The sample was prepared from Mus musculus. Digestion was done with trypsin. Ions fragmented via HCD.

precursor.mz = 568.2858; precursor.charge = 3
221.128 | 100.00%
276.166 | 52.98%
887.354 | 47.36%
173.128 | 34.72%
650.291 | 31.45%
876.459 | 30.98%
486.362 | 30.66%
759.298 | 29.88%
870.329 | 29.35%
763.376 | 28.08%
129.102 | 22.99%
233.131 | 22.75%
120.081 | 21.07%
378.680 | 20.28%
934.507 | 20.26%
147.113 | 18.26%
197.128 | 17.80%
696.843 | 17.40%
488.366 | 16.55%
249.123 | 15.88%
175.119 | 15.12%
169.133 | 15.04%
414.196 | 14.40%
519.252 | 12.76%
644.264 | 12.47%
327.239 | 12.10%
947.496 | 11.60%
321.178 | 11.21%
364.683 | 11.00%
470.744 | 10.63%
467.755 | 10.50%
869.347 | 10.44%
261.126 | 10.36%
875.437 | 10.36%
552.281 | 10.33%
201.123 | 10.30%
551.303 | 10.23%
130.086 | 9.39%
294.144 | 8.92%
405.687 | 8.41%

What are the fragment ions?
175.119 = y1 +R | 276.166 = y2 +T | 519.252 = y4 +QD | 650.291 = y5 +M | 763.376 = y6 +L | 876.459 = y7 +L | 947.496 = y8 +A | 696.843 = y12++ | 378.680 = b7++ | 414.196 = b8++ +A | 470.744 = b9++ +L | 294.144 = b3-NH3 | 405.687 = b8-NH3++

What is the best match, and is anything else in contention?
NPVHNGHALLMQDTR [very strong, 99%]

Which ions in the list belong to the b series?
b7, b8 and b9.